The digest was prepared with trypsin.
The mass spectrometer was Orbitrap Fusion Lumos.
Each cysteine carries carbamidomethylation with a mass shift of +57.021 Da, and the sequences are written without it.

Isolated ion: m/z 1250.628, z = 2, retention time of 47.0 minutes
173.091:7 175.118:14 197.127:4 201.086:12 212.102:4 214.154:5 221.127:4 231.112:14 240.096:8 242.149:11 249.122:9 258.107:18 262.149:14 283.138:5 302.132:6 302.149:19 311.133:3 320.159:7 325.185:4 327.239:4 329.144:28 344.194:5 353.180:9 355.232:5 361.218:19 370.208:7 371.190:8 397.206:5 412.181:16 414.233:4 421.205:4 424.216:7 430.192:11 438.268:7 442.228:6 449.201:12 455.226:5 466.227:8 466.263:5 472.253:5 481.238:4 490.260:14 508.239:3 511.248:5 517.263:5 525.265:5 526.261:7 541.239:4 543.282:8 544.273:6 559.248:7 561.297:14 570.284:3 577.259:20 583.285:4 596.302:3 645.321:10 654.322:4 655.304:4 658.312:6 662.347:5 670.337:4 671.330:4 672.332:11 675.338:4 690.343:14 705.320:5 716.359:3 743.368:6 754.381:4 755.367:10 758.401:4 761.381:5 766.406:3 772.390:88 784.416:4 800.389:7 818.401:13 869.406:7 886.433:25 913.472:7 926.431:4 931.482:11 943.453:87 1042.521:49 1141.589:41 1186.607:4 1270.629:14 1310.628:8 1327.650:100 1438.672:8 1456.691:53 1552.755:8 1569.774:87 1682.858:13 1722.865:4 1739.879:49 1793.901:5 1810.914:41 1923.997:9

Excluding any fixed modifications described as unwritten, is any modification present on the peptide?
No reportable modification.

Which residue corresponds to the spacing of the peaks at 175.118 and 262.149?
Delta = 87.031; match: serine (S) (residue mass 87.032).

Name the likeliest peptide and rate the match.
FTAEQIAGILEGEVVGNPNAEVSR
Assignment confidence: firm, 99%

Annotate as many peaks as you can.
175.118: y1, 262.149: y2, 361.218: y3, 490.260: y4, 561.297: y5, 675.338: y6, 772.390: y7, 886.433: y8, 943.453: y9, 1042.521: y10, 1141.589: y11, 1270.629: y12, 1327.650: y13, 1456.691: y14, 1569.774: y15, 1682.858: y16, 1739.879: y17, 1810.914: y18, 1923.997: y19, 249.122: b2, 320.159: b3, 449.201: b4, 577.259: b5, 690.343: b6, 761.381: b7, 818.401: b8, 931.482: b9, 344.194: y3-NH3, 472.253: y4-H2O, 543.282: y5-H2O, 544.273: y5-NH3, 658.312: y6-NH3, 754.381: y7-H2O, 755.367: y7-NH3, 869.406: y8-NH3, 926.431: y9-NH3, 1310.628: y13-NH3, 1438.672: y14-H2O, 1552.755: y15-NH3, 1722.865: y17-NH3, 1793.901: y18-NH3, 231.112: b2-H2O, 302.149: b3-H2O, 559.248: b5-H2O, 672.332: b6-H2O, 743.368: b7-H2O, 800.389: b8-H2O, 913.472: b9-H2O, 221.127: a2, 421.205: a4, 662.347: a6, 173.091: internal-TA, 201.086: internal-AE, 212.102: internal-NP, 214.154: internal-QI-CO, 240.096: internal-EQ-H2O, 242.149: internal-QI, 258.107: internal-EQ, 283.138: internal-PNA, 302.132: internal-TAE, 311.133: internal-AEQ-H2O, 329.144: internal-AEQ, 353.180: internal-EQI-H2O, 355.232: internal-IAGI, 370.208: internal-QIAG, 371.190: internal-EQI, 412.181: internal-PNAE, 430.192: internal-TAEQ, 442.228: internal-AEQI, 511.248: internal-PNAEV

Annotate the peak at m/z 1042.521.
The ion y10 gives the peak at m/z 1042.521; it corresponds to the last 10 residues (VGNPNAEVSR), charge 1+.

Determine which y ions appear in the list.
y1, y2, y3, y4, y5, y6, y7, y8, y9, y10, y11, y12, y13, y14, y15, y16, y17, y18 and y19.

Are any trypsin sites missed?
Missed cleavages: none.